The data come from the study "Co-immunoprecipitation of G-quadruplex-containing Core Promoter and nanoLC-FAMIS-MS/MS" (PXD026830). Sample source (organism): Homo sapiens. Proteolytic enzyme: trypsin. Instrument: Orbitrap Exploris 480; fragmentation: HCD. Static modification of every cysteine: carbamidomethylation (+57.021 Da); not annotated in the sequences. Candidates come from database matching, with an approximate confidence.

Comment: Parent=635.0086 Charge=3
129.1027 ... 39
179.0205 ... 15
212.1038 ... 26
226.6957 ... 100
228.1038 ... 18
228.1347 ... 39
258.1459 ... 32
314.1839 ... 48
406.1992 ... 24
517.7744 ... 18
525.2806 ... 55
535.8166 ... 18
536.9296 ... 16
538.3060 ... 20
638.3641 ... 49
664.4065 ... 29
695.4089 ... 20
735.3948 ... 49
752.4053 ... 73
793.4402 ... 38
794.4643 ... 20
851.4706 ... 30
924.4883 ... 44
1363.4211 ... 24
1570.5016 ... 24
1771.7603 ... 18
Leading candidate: KGQPNLNVQMEYLLQK (99%)
Modifications: none; Calculated mass: 1902.0033 Da; Share of listed intensity explained: 61%; Cleavages seen: 8 of 15; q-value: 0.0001; Organism: Homo sapiens; Order taken from the database: K1-Q3, P4-N5, Y12-K16
Peak identities: 664.4065 is y5 | 793.4402 is y6 | 924.4883 is y7 | 314.1839 is b3 | 525.2806 is b5 | 638.3641 is b6 | 752.4053 is b7 | 851.4706 is b8 | 129.1027 is y1-18 | 258.1459 is y2-17 | 517.7744 is y8-18^2+ | 212.1038 is int(PN) | 228.1347 is int(NL) | 406.1992 is int(EYL)